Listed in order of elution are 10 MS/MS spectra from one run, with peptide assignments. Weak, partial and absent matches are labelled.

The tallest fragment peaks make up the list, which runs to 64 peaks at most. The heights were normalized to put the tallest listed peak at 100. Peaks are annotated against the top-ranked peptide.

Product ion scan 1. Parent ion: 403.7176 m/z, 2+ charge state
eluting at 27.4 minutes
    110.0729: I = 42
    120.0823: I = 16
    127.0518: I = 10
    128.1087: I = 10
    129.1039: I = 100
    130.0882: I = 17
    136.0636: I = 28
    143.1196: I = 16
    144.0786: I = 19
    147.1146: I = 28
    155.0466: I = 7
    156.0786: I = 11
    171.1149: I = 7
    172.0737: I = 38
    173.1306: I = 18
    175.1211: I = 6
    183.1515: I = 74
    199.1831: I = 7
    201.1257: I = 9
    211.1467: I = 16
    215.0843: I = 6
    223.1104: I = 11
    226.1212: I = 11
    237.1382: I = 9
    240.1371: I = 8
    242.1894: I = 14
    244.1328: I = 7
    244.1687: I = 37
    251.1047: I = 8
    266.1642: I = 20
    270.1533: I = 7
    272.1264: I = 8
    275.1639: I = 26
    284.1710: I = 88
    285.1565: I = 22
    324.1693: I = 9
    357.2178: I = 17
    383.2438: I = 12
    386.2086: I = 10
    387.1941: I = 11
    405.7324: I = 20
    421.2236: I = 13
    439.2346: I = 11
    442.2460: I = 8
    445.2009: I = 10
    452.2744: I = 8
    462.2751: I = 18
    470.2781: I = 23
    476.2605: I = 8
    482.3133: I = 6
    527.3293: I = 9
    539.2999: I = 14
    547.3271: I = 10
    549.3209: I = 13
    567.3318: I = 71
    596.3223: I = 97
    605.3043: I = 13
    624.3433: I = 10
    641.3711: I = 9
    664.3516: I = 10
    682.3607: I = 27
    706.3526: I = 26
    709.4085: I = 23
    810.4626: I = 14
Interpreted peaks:
147.1146: y1 +K
244.1687: y2 +P
476.2605: y4 +TM
605.3043: y5 +E
706.3526: y6 +T
201.1257: b2 +VT
129.1039: y1-18
130.0882: y1-17
173.1306: a2
Candidates, best first: {"VTETMPK via the M+1 peak": "80%"}

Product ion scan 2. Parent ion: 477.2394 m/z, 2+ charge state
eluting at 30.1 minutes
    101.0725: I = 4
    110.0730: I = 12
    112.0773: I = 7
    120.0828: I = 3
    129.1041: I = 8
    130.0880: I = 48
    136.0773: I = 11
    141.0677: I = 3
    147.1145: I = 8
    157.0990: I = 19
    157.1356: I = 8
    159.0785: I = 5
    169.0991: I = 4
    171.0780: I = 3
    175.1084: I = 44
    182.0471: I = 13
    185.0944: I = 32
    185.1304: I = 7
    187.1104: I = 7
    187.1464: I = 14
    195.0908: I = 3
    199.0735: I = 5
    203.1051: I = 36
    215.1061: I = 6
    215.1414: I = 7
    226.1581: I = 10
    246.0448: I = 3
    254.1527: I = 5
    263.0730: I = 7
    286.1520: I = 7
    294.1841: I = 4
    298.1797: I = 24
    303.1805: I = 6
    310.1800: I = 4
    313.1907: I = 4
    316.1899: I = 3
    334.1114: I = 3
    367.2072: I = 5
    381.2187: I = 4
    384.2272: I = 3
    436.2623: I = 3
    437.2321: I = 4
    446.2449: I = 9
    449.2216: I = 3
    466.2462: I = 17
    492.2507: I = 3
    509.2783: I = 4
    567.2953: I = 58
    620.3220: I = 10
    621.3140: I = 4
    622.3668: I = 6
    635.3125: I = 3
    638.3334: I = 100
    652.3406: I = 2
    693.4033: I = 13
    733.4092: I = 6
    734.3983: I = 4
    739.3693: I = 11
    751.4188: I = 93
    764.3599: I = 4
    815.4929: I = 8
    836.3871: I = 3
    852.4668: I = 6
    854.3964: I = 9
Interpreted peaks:
147.1145: y1 +K
294.1841: y2 +F
436.2623: y4 +AA
652.3406: y6 +SE
739.3693: y7 +S
854.3964: y8 +D
215.1061: b2 +VD
129.1041: y1-18
130.0880: y1-17
635.3125: y6-17
836.3871: y8-18
187.1104: a2
120.0828: Imm-F
Candidates, best first: {"VDSSEAAFK": "90%"}

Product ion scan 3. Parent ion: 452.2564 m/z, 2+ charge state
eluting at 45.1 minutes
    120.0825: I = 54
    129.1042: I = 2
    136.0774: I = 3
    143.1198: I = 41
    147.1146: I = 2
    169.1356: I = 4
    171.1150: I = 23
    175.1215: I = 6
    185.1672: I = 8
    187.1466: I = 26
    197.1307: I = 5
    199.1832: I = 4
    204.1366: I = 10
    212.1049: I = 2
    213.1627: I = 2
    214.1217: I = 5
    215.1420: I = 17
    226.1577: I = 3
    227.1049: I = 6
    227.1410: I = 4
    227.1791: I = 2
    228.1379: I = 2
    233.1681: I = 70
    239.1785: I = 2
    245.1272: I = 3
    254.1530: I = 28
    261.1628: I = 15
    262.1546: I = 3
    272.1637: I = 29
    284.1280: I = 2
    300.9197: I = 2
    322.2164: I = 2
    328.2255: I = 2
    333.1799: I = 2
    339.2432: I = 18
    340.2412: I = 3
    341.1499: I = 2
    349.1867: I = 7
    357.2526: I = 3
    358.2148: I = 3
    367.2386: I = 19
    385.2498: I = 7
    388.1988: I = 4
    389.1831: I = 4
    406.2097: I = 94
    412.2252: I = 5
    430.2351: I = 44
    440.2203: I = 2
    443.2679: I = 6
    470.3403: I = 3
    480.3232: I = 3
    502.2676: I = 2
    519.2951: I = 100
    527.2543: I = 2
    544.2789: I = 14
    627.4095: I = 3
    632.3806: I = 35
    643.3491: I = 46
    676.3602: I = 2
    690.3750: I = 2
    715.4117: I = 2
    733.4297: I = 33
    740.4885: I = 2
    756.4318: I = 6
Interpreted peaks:
147.1146: y1 +K
204.1366: y2 +G
333.1799: y3 +E
430.2351: y4 +P
544.2789: y5 +N
643.3491: y6 +V
756.4318: y7 +I
261.1628: b2 +FI
129.1042: y1-18
412.2252: y4-18
527.2543: y5-17
233.1681: a2
284.1280: internal-PEG
341.1499: internal-NPE
440.2203: internal-VNPE
120.0825: Imm-F
Candidates, best first: {"FIVNPEGK": "99%"}

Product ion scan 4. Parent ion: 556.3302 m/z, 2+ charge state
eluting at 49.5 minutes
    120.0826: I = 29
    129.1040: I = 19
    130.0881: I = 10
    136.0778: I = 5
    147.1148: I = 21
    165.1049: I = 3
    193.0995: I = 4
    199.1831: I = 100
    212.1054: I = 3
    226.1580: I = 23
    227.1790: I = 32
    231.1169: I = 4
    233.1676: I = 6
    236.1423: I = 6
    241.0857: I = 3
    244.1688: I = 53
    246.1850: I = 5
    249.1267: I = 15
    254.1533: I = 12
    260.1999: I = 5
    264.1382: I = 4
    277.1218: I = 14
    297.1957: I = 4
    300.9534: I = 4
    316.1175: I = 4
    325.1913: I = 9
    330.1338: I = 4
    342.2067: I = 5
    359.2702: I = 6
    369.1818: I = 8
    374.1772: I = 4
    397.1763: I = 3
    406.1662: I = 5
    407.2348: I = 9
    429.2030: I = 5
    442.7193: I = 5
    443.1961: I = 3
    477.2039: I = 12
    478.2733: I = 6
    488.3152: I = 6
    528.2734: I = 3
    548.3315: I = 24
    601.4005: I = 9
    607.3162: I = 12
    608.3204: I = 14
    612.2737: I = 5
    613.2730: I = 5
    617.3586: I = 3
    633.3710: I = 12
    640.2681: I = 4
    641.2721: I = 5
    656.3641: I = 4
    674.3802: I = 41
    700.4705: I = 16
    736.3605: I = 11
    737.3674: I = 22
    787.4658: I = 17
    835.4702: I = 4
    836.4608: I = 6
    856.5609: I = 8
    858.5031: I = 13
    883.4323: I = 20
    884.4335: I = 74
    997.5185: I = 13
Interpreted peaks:
147.1148: y1 +K
246.1850: y2 +V
359.2702: y3 +L
488.3152: y4 +E
617.3586: y5 +E
674.3802: y6 +G
787.4658: y7 +I
858.5031: y8 +A
254.1533: b3 +GT[Dehydrated]L
325.1913: b4 +A
129.1040: y1-18
130.0881: y1-17
656.3641: y6-18
236.1423: b3-18
226.1580: a3
297.1957: a4
316.1175: internal-GEE
342.2067: internal-ELV
429.2030: internal-IGEE
Candidates, best first: {"GT[Dehydrated]LAIGEELVK": "85%"}

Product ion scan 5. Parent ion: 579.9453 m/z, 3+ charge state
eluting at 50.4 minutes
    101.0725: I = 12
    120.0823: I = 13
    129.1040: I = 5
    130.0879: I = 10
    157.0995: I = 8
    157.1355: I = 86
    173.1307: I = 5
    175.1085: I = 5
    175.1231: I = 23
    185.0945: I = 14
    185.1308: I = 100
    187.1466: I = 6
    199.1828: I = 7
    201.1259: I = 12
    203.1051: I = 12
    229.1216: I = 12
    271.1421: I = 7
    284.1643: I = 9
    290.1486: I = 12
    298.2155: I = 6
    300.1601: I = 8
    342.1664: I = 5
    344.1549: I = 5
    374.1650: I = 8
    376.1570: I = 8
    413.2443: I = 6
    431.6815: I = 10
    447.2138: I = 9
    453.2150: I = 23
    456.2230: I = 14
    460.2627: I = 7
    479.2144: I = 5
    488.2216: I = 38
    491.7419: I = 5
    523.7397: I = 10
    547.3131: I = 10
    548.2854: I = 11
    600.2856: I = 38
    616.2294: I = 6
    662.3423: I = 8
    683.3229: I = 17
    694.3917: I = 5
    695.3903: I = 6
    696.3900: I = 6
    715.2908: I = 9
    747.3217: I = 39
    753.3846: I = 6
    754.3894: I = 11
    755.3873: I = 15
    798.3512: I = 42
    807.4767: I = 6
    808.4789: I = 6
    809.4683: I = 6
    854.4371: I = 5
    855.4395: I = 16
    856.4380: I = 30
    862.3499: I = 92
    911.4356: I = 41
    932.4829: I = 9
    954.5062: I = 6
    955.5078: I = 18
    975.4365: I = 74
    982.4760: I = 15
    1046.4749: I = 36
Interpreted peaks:
547.3131: y5
662.3423: y6 +D
616.2294: b5
715.2908: b6 +V
130.0879: y1-17
201.1259: y2-17
453.2150: y8-18^2
120.0823: Imm-F
Candidates, best first: {"TMMHDVVNFDLDTAK via the M+1 peak": "50%"}

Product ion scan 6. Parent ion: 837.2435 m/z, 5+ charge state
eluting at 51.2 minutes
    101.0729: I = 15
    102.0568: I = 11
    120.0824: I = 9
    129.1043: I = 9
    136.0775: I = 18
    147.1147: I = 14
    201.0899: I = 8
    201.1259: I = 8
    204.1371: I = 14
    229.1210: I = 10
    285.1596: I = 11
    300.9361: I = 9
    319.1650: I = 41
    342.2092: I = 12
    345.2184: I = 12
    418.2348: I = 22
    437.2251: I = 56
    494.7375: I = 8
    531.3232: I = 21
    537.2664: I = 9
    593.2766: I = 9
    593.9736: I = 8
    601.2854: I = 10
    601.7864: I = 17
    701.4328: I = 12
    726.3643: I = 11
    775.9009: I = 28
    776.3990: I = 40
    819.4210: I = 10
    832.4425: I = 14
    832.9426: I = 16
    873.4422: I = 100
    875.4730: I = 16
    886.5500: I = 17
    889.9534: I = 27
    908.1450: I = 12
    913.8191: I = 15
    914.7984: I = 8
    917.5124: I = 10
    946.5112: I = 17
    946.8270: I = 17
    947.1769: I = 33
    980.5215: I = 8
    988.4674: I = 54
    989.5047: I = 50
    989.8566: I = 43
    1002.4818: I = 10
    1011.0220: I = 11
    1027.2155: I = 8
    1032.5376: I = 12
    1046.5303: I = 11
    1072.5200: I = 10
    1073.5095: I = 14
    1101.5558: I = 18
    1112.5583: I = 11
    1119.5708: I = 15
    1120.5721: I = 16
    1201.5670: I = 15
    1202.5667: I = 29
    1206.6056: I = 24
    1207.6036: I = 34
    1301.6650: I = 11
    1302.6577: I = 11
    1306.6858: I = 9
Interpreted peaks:
147.1147: y1 +K
345.2184: y3 +PT
776.3990: y7
873.4422: y8 +P
437.2251: y8^2
988.4674: y9 +D
494.7375: y9^2
1101.5558: y10 +L
1112.5583: b9
726.3643: b13^2
775.9009: b14^2 +V
832.4425: b15^2 +I
889.9534: b16^2 +D
946.5112: b17^2 +I
1011.0220: b18^2 +E
1046.5303: b19^2 +A
913.8191: b25^3
946.8270: b26^3 +V
1027.2155: b28^3 +QL
129.1043: y1-18
229.1210: y4-17^2
1306.6858: y24-18^2
201.0899: internal-EA
342.2092: internal-IDI
101.0729: Imm-Q
102.0568: Imm-E
136.0775: Imm-Y
832.9426: b15^2 isotope
Candidates, best first: {"KHQKPSNEYPQGGVIDIEAPIHVSNVQLLDPSTNEPTK via the M+2 peak": "70%", "KHQKPSNEYPQGGVIDIEAPIHVSN[Deamidated]VQLLDPSTNEPTK via the M+1 peak": "15%"}
A deamidated peptide is hard to tell from a heavier isotope of the unmodified one.

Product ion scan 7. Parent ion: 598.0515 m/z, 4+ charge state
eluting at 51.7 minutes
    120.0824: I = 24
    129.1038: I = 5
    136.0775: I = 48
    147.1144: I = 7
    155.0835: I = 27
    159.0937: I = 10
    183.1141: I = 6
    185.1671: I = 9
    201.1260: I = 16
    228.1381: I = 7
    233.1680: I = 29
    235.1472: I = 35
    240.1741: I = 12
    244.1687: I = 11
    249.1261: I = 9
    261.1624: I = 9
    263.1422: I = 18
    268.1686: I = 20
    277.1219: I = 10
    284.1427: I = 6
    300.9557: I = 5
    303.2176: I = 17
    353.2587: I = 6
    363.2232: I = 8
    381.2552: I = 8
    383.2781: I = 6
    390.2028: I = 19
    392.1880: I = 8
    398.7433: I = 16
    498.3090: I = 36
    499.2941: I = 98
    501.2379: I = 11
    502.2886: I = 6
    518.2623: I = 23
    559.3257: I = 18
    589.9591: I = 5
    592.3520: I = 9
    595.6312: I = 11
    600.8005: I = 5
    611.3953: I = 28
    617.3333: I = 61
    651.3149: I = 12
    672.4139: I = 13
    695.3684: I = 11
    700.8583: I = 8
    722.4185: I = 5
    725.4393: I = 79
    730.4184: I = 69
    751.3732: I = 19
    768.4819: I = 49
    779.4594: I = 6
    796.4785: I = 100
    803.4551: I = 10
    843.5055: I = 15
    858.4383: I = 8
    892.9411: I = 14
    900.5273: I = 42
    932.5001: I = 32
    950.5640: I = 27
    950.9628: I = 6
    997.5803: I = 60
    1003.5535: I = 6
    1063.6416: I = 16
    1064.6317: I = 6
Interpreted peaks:
303.2176: y2 +KR
651.3149: y11^2
751.3732: y13^2 +TV
892.9411: y15^2 +PW
595.6312: y15^3
261.1624: b2 +IF
390.2028: b3 +E
233.1680: a2
120.0824: Imm-F
159.0937: Imm-W
Candidates, best first: {"IFEVDPWTVTSHDLNSEDKR via the M+1 peak": "65%"}

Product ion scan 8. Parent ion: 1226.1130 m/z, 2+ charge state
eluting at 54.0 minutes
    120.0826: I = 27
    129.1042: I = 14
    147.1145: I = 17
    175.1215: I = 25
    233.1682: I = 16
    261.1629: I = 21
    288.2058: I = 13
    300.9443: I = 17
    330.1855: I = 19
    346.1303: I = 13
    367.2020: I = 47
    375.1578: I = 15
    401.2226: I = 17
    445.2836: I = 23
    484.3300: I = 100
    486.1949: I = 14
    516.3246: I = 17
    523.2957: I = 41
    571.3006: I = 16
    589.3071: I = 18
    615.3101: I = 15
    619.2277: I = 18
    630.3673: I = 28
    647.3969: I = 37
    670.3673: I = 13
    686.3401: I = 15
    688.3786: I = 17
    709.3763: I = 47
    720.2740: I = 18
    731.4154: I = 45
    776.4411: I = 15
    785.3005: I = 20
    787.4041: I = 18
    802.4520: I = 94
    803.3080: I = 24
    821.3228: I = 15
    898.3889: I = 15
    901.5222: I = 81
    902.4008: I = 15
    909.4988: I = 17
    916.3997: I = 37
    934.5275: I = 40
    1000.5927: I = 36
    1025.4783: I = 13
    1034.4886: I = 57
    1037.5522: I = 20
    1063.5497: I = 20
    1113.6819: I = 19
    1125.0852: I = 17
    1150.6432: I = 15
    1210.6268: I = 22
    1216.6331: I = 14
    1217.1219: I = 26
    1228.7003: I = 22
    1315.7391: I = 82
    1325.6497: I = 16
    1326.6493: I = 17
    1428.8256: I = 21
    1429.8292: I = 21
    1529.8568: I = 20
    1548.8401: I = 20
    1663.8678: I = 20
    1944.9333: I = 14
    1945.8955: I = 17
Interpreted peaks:
147.1145: y1 +K
367.2020: y3 +GY
523.2957: y5 +GV
709.3763: y6 +W
909.4988: y8 +TV
1037.5522: y9 +Q
1150.6432: y10 +I
1663.8678: y15
615.3101: b5
686.3401: b6 +A
787.4041: b7 +T
129.1042: y1-18
1216.6331: p-18^2
1217.1219: p-17^2
Candidates, best first: {"DKIEEATNGDQVIQTVWGVGYK via the M+1 peak": "45%", "DKIEEATN[Deamidated]GDQVIQTVWGVGYK": "35%"}

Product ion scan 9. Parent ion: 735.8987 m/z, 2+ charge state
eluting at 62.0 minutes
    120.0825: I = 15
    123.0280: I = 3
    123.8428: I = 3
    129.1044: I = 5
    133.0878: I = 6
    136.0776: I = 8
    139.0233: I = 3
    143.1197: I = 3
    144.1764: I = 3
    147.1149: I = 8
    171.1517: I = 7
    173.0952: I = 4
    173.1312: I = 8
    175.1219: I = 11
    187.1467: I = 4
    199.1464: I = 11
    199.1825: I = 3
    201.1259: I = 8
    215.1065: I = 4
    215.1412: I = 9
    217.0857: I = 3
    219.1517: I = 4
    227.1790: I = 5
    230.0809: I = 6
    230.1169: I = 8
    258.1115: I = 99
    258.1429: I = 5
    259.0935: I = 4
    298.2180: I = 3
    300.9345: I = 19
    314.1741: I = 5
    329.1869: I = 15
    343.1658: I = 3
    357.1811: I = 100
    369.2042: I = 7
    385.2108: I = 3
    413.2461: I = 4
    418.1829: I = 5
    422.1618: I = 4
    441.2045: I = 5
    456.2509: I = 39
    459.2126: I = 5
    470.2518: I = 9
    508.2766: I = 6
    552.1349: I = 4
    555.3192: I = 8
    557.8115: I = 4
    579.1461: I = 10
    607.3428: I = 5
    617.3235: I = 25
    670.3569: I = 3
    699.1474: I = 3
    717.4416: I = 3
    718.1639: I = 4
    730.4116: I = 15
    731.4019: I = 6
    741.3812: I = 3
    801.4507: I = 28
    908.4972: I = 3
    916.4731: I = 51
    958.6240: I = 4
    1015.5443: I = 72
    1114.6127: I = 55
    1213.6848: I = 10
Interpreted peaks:
175.1219: y1 +R
369.2042: y3 +GH
470.2518: y4 +T
617.3235: y5 +F
730.4116: y6 +L
801.4507: y7 +A
916.4731: y8 +D
1015.5443: y9 +V
508.2766: y9^2
1114.6127: y10 +V
557.8115: y10^2
1213.6848: y11 +V
607.3428: y11^2
258.1115: b2 +[Carbamyl]-DV
357.1811: b3 +V
456.2509: b4 +V
555.3192: b5 +V
741.3812: b7 +DA
230.1169: a2
329.1869: a3
171.1517: internal-VV-28
199.1464: internal-VV
215.1065: internal-VD
298.2180: internal-VVV
314.1741: internal-VVD
385.2108: internal-VVDA
413.2461: internal-VVVD
120.0825: Imm-F
Candidates, best first: {"[Carbamyl]-DVVVVDALFTGHR": "80%"}

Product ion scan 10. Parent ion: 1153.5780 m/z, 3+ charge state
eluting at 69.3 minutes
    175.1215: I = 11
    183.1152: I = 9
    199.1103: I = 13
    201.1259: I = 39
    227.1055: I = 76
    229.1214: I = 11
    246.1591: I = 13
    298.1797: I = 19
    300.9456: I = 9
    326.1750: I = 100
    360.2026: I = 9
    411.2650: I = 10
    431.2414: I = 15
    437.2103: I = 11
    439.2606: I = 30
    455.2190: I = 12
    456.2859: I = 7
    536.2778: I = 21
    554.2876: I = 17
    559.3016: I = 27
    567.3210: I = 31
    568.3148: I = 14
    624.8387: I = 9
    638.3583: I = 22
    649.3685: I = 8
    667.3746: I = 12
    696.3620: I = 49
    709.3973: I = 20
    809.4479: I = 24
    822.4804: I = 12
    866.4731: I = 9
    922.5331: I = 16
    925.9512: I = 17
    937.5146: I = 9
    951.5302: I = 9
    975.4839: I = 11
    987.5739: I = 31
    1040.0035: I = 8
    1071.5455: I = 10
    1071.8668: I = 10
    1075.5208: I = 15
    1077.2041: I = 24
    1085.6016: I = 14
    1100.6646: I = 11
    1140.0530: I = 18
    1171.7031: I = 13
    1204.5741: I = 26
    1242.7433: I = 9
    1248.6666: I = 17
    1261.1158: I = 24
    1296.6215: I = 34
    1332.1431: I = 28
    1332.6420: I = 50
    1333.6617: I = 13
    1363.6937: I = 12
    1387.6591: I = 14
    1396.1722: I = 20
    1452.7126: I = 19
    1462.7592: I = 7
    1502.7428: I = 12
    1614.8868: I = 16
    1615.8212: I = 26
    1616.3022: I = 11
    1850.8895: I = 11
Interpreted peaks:
175.1215: y1 +R
246.1591: y2 +A
360.2026: y3 +N
431.2414: y4 +A
559.3016: y5 +Q
696.3620: y6 +H
809.4479: y7 +L
922.5331: y8 +L
1085.6016: y9 +Y
1248.6666: y10 +Y
624.8387: y10^2
1363.6937: y11 +D
1462.7592: y12 +V
1850.8895: y16
925.9512: y16^2
975.4839: y17^2 +V
1040.0035: y18^2 +E
1075.5208: y19^2 +A
1140.0530: y20^2 +E
1204.5741: y21^2 +E
1261.1158: y22^2 +L
1296.6215: y23^2 +A
1332.1431: y24^2 +A
1396.1722: y25^2 +Q
1452.7126: y26^2 +L
1077.2041: y29^3 +PEV
229.1214: b2 +EV
326.1750: b3 +P
455.2190: b4 +E
554.2876: b5 +V
667.3746: b6 +L
866.4731: b8 +QA
937.5146: b9 +A
1387.6591: y25-17^2
437.2103: b4-18
536.2778: b5-18
649.3685: b6-18
201.1259: a2
298.1797: a3
199.1103: internal-PE-28
227.1055: internal-PE
439.2606: internal-PEVL
567.3210: internal-PEVLQ
638.3583: internal-PEVLQA
1332.6420: y24^2 isotope
Candidates, best first: {"EVPEVLQAALEEAEVSADDVDYYLLHQANAR via the M+1 peak": "99%"}

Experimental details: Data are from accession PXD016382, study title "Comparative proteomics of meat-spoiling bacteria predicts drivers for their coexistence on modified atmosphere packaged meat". Recorded for this sample: material: bacterial cells; medium: meat simulation medium; time: exponential growth phase. Cleavage enzyme: trypsin. These are HCD spectra acquired on Q Exactive HF-X.